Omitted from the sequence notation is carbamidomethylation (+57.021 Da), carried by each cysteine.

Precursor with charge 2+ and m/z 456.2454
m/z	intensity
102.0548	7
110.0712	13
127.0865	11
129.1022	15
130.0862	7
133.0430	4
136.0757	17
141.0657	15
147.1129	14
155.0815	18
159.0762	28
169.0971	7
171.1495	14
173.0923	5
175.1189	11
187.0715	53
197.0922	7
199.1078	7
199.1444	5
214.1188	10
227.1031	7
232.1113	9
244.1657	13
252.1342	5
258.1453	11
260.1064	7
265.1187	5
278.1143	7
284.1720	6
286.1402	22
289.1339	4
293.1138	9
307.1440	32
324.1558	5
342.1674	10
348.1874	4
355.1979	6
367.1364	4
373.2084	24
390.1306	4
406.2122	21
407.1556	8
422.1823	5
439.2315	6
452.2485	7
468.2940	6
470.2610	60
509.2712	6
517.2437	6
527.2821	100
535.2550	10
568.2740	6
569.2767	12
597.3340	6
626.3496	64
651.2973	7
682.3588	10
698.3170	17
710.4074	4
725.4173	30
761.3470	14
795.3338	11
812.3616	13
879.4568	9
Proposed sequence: GEVVGPPEK
Confidence: almost certain
Could also be: none
Modified residues: none; Formula: C40H66N10O14; Monoisotopic mass: 910.4760 Da; Backbone bonds with an ion: 6 of 8; Observed mass: 910.476 Da
Peak labels: 102.0548 immonium E, 127.0865 int(GP-28), 129.1022 y1-18, 130.0862 y1-17, 147.1129 y1, 155.0815 int(GP), 159.0762 a2, 171.1495 int(VV-28), 187.0715 b2, 199.1078 int(PE-28), 199.1444 int(VV), 227.1031 int(PE), 252.1342 int(GPP), 258.1453 a3, 286.1402 b3, 324.1558 int(PPE), 355.1979 y3-18, 373.2084 y3, 452.2485 y4-18, 470.2610 y4, 509.2712 y5-18, 527.2821 y5, 626.3496 y6, 725.4173 y7
Probable co-eluting peptide: VNYEVCK/2 at m/z 456.22, with 214.1188 b2, 307.1440 y2, 406.2122 y3, 535.2550 y4, 698.3170 y5, 812.3616 y6

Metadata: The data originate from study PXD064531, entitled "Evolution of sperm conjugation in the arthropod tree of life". Experimental condition: organism: Cuerna striata; material: spermatostyles (pooled from several males); extract: SDS-PAGE gel slice, in-gel tryptic digest; fraction: gel slice 3. The peptides result from digestion with trypsin. Measurements were performed with Orbitrap Fusion Lumos as the instrument.